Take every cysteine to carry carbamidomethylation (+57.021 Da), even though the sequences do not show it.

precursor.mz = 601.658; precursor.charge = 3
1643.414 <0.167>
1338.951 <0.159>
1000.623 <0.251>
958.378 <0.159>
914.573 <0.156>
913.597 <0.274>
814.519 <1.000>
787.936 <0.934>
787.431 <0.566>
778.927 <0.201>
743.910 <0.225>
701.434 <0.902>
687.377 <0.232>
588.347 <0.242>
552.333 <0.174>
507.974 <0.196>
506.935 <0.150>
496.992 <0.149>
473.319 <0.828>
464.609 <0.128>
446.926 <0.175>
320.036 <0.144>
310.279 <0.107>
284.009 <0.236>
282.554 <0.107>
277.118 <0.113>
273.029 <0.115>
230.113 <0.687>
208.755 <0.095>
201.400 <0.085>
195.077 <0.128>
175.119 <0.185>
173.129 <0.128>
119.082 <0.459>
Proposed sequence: TQSLGSN(deam)NSVILDGLKR, 50%; alternatively TQSLGSNN(deam)SVILDGLKR, 50%
From protein: Storkhead-box protein 1 (STOX1, Q6ZVD7); Residues: 942-958; Taxon: Homo sapiens; Observed mass: 1801.952 Da
Peak labels for the first candidate:
1643.414 <0.167> "?"
1338.951 <0.159> "?"
1000.623 <0.251> "y(9)"
958.378 <0.159> "?"
914.573 <0.156> "?"
913.597 <0.274> "y(8)"
814.519 <1.000> "y(7)"
787.936 <0.934> "y(15)(2+) iso1"
787.431 <0.566> "y(15)(2+)"
778.927 <0.201> "y(15)-NH3(2+)"
743.910 <0.225> "y(14)(2+)"
701.434 <0.902> "y(6)"
687.377 <0.232> "y(13)(2+)"
588.347 <0.242> "y(5)"
552.333 <0.174> "?"
507.974 <0.196> "?"
506.935 <0.150> "?"
496.992 <0.149> "?"
473.319 <0.828> "y(4)"
464.609 <0.128> "?"
446.926 <0.175> "?"
320.036 <0.144> "?"
310.279 <0.107> "?"
284.009 <0.236> "?"
282.554 <0.107> "?"
277.118 <0.113> "?"
273.029 <0.115> "?"
230.113 <0.687> "b(2)"
208.755 <0.095> "?"
201.400 <0.085> "?"
195.077 <0.128> "?"
175.119 <0.185> "y(1)"
173.129 <0.128> "?"
119.082 <0.459> "?"

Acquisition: Organism: Homo sapiens. Protein digestion was performed with trypsin. Frag. method: HCD.